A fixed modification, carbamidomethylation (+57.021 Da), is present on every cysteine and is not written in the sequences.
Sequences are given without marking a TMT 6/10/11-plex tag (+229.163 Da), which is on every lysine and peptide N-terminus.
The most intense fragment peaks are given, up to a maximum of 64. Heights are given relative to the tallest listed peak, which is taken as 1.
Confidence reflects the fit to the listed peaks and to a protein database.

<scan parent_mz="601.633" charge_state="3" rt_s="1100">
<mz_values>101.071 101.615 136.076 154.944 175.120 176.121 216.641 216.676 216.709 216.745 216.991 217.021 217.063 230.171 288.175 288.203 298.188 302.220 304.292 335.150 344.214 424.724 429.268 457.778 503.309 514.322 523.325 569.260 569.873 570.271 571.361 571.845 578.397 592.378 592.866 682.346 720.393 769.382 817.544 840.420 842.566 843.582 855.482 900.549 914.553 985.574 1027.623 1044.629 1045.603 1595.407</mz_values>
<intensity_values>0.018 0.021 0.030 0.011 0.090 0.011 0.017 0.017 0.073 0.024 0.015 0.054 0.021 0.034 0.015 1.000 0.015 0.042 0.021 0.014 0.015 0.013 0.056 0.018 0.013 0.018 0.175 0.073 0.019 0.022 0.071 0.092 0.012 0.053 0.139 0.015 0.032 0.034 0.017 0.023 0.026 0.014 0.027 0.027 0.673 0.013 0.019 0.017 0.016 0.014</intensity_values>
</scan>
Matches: {"AQYQQDASLPHCR": "90%"}
PTMs: only the fixed ones | Formula: C73[13C]4H120N23[15N]O24S | Monoisotopic mass: 1801.8733 Da | Matched intensity: 13% | Bond coverage: 8 of 12 | Species: Rattus norvegicus | Measured neutral mass: 1801.877 Da | Stretches of unproven order: A1-Q2, Y3-Q4, Q5-D6, P10-H11
Annotation:
Q immonium 101.071
Y immonium 136.076
y1 175.120
y1 13C 176.121
tag ion 230.171
y2 335.150
b2 429.268
y4 569.260
y5 682.346
b4 720.393
y6 769.382
y7 840.420

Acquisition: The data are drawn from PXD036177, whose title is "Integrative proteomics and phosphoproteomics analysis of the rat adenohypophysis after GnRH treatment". Taxon: Rattus norvegicus. Sample details: material: adenohypophysis; multiplexed conditions: negative control and GnRH (gonadorelin) treated. Cleaved with trypsin. Instrument used: Q Exactive HF. Fragmentation used: HCD.